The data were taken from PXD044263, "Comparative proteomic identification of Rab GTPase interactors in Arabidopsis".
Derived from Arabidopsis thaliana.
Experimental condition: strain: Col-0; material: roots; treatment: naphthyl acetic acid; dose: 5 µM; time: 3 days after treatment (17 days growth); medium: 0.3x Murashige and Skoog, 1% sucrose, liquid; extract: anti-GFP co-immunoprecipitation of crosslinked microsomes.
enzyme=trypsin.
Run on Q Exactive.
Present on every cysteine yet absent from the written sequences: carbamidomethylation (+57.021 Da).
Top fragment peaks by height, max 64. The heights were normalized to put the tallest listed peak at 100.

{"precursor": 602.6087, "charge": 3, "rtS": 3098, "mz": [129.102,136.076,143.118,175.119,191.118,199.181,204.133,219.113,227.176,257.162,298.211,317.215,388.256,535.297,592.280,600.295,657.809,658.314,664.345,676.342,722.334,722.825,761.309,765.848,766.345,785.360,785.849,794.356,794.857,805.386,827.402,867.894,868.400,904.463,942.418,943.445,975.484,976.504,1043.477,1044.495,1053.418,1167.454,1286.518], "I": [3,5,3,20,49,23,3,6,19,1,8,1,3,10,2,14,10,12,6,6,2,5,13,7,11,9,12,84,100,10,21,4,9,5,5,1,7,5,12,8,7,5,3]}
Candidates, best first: {"AFGSEDRTDYENFVR": "99%"}
PTMs: none; Calculated monoisotopic mass: 1804.8016 Da; Precursor error: +1.5 ppm; Matched intensity: 73%; Backbone bonds with an ion: 12 of 14; Observed mass: 1804.804 Da
Interpreted peaks: [(136.08, "imm Y"), (175.12, "y1"), (191.12, "a2"), (219.11, "b2"), (257.16, "y2-17"), (535.30, "y4"), (600.30, "y9^2+"), (657.81, "y10^2+"), (658.31, "y10^2+ isotope"), (664.35, "y5"), (722.33, "y11^2+"), (765.85, "y12^2+"), (766.35, "y12^2+ isotope"), (785.36, "y13-18^2+"), (785.85, "y13-17^2+"), (794.36, "y13^2+"), (794.86, "y13^2+ isotope"), (827.40, "y6"), (867.89, "y14^2+"), (942.42, "y7"), (1043.48, "y8")]